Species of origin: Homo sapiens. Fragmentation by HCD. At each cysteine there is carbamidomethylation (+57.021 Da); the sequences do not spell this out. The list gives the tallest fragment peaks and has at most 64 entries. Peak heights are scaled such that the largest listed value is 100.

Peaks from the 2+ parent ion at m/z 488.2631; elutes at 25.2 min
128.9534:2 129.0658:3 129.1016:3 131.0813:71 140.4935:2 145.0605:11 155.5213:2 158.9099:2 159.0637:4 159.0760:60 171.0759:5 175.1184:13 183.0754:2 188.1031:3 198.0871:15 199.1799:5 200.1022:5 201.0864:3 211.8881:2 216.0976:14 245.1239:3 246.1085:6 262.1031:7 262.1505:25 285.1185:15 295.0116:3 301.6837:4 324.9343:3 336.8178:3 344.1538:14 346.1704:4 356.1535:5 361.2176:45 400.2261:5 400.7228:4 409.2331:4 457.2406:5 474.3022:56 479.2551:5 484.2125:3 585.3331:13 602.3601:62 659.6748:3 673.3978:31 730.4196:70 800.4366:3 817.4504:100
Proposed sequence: SASGAQIVSR, secure
Calculated monoisotopic mass: 974.5145 Da | Bond coverage: 8 of 9 | Organism: Homo sapiens | Neutral mass: 974.512 Da
Annotated peaks:
129.07 int. GA
131.08 a2
145.06 int. SG
159.08 b2
175.12 y1
198.09 int. ASG-H2O
200.10 int. AQ
216.10 int. ASG
245.12 y2-NH3
246.11 b3
262.15 y2
285.12 b4-H2O
301.68 y5++
344.15 int. SGAQ
356.15 b5-H2O
361.22 y3
400.23 y8-H2O++
409.23 y8++
474.30 y4
479.26 precursor-H2O++
484.21 b6-H2O
585.33 y5-NH3
602.36 y5
673.40 y6
730.42 y7
817.45 y8